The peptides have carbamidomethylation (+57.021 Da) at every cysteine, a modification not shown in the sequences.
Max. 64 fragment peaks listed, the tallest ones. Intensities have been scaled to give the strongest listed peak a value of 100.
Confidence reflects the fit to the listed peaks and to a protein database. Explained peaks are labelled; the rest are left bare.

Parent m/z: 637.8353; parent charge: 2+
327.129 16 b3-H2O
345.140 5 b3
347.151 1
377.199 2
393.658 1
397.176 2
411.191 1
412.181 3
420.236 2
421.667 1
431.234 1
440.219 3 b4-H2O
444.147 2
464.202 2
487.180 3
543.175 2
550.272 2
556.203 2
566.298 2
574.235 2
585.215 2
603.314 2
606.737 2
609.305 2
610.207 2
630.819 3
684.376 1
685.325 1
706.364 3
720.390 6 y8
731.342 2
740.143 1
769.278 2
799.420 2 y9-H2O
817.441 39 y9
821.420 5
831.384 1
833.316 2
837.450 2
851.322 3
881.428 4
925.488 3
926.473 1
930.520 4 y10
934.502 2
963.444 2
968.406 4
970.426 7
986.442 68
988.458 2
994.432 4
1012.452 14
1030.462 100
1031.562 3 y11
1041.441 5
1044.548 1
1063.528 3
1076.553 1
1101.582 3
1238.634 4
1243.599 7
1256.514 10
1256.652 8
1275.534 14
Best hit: DQTLPAVSASASK
Match confidence: very likely
Modifications: none
Chemical formula: C53H91N15O21
Theoretical neutral mass: 1273.6514 Da
Mass error: +3.6 ppm
Matched intensity: 19%
Precursor neutral mass: 1273.656 Da
Order taken from the database: D1-Q2, A6-K13

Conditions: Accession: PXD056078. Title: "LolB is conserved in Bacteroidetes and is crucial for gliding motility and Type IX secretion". Source species: Flavobacterium johnsoniae. Proteolysis was carried out with trypsin. Acquisition was done on timsTOF Pro.